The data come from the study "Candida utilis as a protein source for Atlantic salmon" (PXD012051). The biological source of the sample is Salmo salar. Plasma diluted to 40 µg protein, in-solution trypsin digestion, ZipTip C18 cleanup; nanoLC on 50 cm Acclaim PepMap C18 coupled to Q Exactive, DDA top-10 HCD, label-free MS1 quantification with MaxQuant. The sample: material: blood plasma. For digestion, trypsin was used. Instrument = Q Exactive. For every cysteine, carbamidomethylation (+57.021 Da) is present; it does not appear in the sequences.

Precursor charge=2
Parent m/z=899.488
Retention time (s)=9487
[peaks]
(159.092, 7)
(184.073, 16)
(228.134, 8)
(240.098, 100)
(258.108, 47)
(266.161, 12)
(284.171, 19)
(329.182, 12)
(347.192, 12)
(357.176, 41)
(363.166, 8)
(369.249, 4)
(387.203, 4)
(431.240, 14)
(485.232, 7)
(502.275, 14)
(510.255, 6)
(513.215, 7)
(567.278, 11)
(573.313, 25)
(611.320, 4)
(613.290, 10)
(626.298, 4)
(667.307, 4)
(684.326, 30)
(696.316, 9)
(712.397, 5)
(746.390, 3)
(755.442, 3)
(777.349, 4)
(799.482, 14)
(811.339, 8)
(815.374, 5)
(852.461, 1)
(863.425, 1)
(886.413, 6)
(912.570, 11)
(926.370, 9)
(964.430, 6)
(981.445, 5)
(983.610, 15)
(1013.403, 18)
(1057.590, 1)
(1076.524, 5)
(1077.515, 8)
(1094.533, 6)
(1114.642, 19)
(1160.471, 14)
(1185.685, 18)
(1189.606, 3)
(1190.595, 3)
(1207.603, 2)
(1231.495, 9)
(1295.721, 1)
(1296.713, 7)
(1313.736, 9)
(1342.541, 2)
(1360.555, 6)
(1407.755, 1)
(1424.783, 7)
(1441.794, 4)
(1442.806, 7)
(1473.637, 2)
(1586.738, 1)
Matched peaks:
228.134 → QV internal
240.098 → b2-H2O
258.108 → b2
266.161 → y2-H2O
284.171 → y2
329.182 → a3
357.176 → b3
369.249 → LIAA internal
387.203 → AMAL internal
431.240 → y3
485.232 → b4
502.275 → y4
573.313 → y5
613.290 → b5
667.307 → b6-NH3
684.326 → b6
799.482 → y7
815.374 → b7
886.413 → b8
912.570 → y8
983.610 → y9
1114.642 → y10
1185.685 → y11
1296.713 → b12
1313.736 → y12
1424.783 → y13-NH3
1441.794 → y13
1442.806 → y13 13C
Candidate peptides:
1) [+42.0106]-SQVQQAMALLIAAFHK, probability 0.99
Mods: acetylation on the N-terminus; Theoretical neutral mass: 1796.9607 Da; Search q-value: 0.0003; Protein: Protein S100 (S10I, B5XFM7); Taxon: Salmo salar; Measured neutral mass: 1796.961 Da; Residues whose order the peaks leave open: S1-Q2, H15-K16